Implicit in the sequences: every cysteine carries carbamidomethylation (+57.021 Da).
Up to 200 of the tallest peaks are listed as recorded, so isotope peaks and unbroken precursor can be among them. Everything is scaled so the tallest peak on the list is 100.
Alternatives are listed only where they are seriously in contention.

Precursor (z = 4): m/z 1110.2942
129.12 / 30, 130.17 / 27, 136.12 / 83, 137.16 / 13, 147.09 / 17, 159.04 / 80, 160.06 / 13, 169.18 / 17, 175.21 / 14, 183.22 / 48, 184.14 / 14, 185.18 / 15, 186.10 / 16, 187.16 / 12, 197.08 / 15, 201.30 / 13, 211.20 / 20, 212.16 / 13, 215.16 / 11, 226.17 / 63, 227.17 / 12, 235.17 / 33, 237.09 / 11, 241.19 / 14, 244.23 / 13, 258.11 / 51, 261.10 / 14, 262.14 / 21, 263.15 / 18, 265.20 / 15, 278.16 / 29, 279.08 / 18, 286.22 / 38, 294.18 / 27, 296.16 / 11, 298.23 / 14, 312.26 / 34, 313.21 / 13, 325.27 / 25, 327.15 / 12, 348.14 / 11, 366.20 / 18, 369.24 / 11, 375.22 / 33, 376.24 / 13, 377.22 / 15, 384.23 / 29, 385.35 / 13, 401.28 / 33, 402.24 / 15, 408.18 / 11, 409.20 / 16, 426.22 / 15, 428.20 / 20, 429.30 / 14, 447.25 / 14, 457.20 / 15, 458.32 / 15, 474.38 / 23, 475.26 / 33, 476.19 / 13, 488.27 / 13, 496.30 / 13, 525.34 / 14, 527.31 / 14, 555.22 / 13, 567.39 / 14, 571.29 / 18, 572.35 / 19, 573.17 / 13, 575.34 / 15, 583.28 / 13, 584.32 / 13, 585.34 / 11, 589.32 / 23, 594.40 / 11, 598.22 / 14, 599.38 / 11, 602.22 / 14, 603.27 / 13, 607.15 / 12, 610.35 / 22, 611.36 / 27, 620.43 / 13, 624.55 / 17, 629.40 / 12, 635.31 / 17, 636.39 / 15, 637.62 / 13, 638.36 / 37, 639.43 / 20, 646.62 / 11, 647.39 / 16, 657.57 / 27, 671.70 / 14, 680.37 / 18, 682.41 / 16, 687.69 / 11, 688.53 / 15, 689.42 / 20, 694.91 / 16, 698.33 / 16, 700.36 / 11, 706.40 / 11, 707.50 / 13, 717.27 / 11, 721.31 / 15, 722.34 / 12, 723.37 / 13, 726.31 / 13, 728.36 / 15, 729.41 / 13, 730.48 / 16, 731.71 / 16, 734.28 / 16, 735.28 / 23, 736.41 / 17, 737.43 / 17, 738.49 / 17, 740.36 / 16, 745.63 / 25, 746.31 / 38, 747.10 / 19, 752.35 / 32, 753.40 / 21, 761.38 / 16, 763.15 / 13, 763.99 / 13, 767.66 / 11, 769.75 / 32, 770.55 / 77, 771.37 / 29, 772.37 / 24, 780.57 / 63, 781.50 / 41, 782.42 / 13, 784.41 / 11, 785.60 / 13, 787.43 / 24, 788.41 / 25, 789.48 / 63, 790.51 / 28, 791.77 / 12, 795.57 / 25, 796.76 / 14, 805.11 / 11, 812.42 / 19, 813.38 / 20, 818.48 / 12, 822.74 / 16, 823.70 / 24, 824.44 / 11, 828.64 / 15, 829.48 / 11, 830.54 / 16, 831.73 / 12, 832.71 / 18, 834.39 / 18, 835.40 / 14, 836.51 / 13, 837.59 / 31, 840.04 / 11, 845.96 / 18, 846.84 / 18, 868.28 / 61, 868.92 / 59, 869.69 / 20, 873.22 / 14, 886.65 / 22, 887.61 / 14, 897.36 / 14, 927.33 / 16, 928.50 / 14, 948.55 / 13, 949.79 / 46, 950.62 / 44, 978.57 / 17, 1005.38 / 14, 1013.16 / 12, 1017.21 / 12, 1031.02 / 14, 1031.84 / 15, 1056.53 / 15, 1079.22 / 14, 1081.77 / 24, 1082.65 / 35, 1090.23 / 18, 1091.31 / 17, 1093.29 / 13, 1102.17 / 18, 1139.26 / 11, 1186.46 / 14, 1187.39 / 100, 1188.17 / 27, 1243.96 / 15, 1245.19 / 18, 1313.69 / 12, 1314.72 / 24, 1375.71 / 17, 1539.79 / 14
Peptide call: WVDPHFNDSNYDSIVYNPITYYPVPKPTTQVGQQVLDK, probability 0.99
PTMs: none; Molecular formula: C205H297N49O62; Calculated monoisotopic mass: 4437.1594 Da; Matched intensity: 19%; Cleavages seen: 18 of 37; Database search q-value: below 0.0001; Measured neutral mass: 4437.148 Da
Peak annotations: 147.09: y1+ | 262.14: y2+ | 375.22: y3+ | 474.38: y4+ | 730.48: y6+ | 787.43: y7+ | 886.65: y8+ | 1313.69: y12+ | 868.28: y16++ | 949.79: y17++ | 1081.77: y19++ | 1243.96: y22++ | 286.22: b2+ | 401.28: b3+ | 635.31: b5+ | 1375.71: b11+ | 789.48: b13++ | 1082.65: b18++ | 1139.26: b19++ | 129.12: y1-H2O+ | 258.11: a2+ | 136.12: Y immonium | 159.04: W immonium | 887.61: y8+ iso1

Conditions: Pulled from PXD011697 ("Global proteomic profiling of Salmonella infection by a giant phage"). Recorded for this sample: organism: Salmonella enterica serovar Typhimurium; material: cells; medium: M9CA medium with glucose. The proteins underwent trypsin digestion. Which instrument? Orbitrap Fusion Lumos. MS2 resolution: low (0.5 m/z tolerance).